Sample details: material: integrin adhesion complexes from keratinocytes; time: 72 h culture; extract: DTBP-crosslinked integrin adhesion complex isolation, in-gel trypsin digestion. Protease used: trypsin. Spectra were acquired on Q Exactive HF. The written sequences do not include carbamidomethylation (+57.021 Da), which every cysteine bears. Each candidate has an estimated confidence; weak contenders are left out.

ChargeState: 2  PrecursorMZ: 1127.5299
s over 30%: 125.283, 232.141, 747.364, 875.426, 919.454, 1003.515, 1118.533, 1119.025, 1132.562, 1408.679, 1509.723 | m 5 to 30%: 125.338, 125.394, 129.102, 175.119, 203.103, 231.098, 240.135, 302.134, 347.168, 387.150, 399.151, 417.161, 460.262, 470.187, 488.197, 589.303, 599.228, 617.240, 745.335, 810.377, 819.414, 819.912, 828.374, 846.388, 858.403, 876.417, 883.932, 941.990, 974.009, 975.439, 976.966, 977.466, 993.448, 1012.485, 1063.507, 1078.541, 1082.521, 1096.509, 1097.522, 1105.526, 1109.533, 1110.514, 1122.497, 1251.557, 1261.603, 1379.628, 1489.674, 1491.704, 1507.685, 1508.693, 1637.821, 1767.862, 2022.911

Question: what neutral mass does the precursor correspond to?
Applying (m/z − 1.00728) × 2 yields 2253.045 Da.

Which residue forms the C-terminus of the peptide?
R, that is, arginine.

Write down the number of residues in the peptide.
Residues: 20.

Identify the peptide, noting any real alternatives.
TEADAEKTFEEKQGTEIDGR (firm, 99%)

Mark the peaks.
175.119  y1
203.103  a2
231.098  b2
232.141  y2
302.134  b3
347.168  y3
387.150  int EADA
399.151  b4-H2O
417.161  b4
470.187  b5-H2O
488.197  b5
589.303  y5
599.228  b6-H2O
617.240  b6
745.335  b7
747.364  y7
819.414  y14^2
819.912  y14^2 M+1
828.374  b8-H2O
846.388  b8
858.403  y8-NH3
875.426  y8
883.932  y15^2
919.454  y16^2
975.439  b9-H2O
976.966  y17^2
977.466  y17^2 M+1
993.448  b9
1003.515  y9
1012.485  y18^2
1118.533  parent-H2O^2
1119.025  parent-NH3^2
1122.497  b10
1132.562  y10
1251.557  b11
1261.603  y11
1379.628  b12
1408.679  y12
1489.674  b13-H2O
1491.704  y13-H2O
1507.685  b13
1508.693  b13 M+1
1509.723  y13
1637.821  y14
2022.911  b18

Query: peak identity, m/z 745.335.
The m/z 745.335 peak is b7, meaning the first 7 residues (TEADAEK), charge 1+.

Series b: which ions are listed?
b2, b3, b4, b5, b6, b7, b8, b9, b10, b11, b12, b13 and b18.